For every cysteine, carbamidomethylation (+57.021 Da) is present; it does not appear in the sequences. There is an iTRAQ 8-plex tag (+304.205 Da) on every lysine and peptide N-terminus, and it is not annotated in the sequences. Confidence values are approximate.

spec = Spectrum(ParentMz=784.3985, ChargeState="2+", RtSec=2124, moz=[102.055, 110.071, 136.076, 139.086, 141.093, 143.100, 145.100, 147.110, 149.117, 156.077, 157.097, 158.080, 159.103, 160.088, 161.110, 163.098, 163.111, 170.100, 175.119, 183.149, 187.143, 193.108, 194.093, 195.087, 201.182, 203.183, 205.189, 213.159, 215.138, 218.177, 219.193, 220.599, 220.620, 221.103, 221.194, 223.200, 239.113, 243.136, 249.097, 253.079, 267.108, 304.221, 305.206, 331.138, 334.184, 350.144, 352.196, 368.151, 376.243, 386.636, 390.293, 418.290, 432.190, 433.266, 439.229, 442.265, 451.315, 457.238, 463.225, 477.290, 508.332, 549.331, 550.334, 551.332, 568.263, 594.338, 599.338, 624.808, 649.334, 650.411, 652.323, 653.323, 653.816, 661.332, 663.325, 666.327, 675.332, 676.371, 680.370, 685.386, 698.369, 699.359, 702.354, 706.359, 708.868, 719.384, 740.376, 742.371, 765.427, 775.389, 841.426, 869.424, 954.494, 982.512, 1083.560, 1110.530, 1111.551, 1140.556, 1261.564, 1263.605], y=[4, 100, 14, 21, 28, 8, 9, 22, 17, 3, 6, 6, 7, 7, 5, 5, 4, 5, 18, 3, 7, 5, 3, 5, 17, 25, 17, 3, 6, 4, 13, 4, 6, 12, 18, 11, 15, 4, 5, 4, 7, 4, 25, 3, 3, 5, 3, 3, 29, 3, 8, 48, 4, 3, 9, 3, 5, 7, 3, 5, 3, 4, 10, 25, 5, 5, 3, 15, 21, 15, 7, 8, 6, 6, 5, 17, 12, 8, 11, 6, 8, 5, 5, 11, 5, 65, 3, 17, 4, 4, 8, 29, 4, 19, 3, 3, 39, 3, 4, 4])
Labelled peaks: 102.055 -> immonium E, 110.071 -> immonium H, 136.076 -> immonium Y, 334.184 -> internal HTL-H2O, 350.144 -> internal EHT-H2O, 352.196 -> internal HTL, 368.151 -> internal EHT, 376.243 -> b_1, 439.229 -> y_4-H2O, 457.238 -> y_4, 477.290 -> b_2, 568.263 -> y_5-H2O, 624.808 -> b_9++, 649.334 -> b_4, 666.327 -> b_10-H2O++, 675.332 -> b_10++, 699.359 -> y_6, 706.359 -> b_5, 775.389 -> p-H2O++, 841.426 -> a_6, 869.424 -> b_6, 982.512 -> b_7, 1083.560 -> a_8, 1111.551 -> b_8
Peptide: ATGDGYLEHTLS, probability 99%
Modifications: only the fixed ones; Theoretical neutral mass: 1566.7833 Da; Precursor mass error: -0.5 ppm; Matched intensity: 34%; Bond coverage: 9 of 11; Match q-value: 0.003; Precursor neutral mass: 1566.782 Da; Termini: one end was not made by the enzyme

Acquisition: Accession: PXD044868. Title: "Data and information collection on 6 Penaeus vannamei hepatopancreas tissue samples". Sample organism: Penaeus vannamei. Sample conditions: material: hepatopancreas; treatment: white spot syndrome virus infection; time: 12 h post infection. The protease here was trypsin. Run on Q Exactive HF.